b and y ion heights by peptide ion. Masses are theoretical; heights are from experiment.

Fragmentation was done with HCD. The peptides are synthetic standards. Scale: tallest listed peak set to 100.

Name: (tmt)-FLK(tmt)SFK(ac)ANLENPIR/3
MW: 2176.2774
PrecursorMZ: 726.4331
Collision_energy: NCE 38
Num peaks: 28
175.119 87 y(1)
288.203 2 y(2)
377.239 42 b(1)
385.256 34 y(3)
424.294 32 b(3)++
467.810 31 b(4)++
490.323 20 b(2)
499.299 68 y(4)
541.344 27 b(5)++
626.397 80 b(6)++
628.341 20 y(5)
661.915 43 b(7)++
718.937 100 b(8)++
741.425 13 y(6)
775.479 39 b(9)++
840.000 55 b(10)++
844.488 20 y(12)++
847.581 5 b(3)
855.468 22 y(7)
897.022 55 b(11)++
901.030 24 y(13)++
926.505 41 y(8)
934.613 3 b(4)
1002.090 16 b(13)++
1096.611 19 y(9)
1243.679 9 y(10)
1251.786 3 b(6)
1330.711 18 y(11)

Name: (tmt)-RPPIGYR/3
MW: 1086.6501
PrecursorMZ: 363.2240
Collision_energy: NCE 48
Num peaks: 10
175.119 100 y(1)
193.639 2 b(1)++
242.166 7 b(2)++
290.692 5 b(3)++
303.174 3 y(5)++
338.182 7 y(2)
395.204 38 y(3)
508.288 18 y(4)
605.341 14 y(5)
702.393 9 y(6)

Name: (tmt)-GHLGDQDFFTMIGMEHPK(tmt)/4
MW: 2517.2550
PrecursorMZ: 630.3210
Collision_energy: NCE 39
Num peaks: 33
212.629 5 b(2)++
237.168 3 y(2)++
269.171 4 b(3)++
287.192 5 b(1)
297.682 8 b(4)++
305.697 9 y(3)++
355.195 31 b(5)++
370.219 1 y(4)++
376.276 13 y(1)
419.224 12 b(6)++
424.251 43 b(2)
435.739 2 y(5)++
464.250 11 y(6)++
473.328 100 y(2)
476.738 64 b(7)++
520.792 8 y(7)++
537.335 8 b(3)
550.272 10 b(8)++
586.312 5 y(8)++
594.356 5 b(4)
610.387 8 y(3)
623.806 3 b(9)++
636.836 7 y(9)++
674.330 3 b(10)++
709.383 10 b(5)
710.370 6 y(10)++
739.430 3 y(4)
837.442 1 b(6)
870.471 2 y(5)
927.492 8 y(6)
952.469 5 b(7)
1040.576 2 y(7)
1099.537 2 b(8)

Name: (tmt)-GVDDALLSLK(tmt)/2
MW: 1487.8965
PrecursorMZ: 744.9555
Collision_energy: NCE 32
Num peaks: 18
287.192 13 b(1)
376.276 52 y(1)
386.260 20 b(2)
489.360 21 y(2)
501.287 72 b(3)
576.392 52 y(3)
616.314 100 b(4)
687.351 29 b(5)
689.476 37 y(4)
800.435 43 b(6)
802.560 19 y(5)
873.597 69 y(6)
913.519 41 b(7)
988.624 45 y(7)
1000.551 23 b(8)
1103.651 19 y(8)
1113.635 11 b(9)
1202.719 5 y(9)

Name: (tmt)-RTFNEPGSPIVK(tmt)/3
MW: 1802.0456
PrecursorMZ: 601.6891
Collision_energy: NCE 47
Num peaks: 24
193.639 3 b(1)++
244.163 5 b(2)++
317.697 3 b(3)++
343.244 3 y(4)++
374.719 17 b(4)++
376.276 90 y(1)
386.271 9 b(1)
439.240 27 b(5)++
475.344 100 y(2)
487.319 2 b(2)
487.766 24 b(6)++
516.277 15 b(7)++
559.793 8 b(8)++
588.428 27 y(3)
608.320 3 b(9)++
634.387 6 b(3)
685.481 24 y(4)
748.430 14 b(4)
772.513 3 y(5)
829.534 2 y(6)
877.473 13 b(5)
926.587 2 y(7)
1031.547 4 b(7)
1118.579 3 b(8)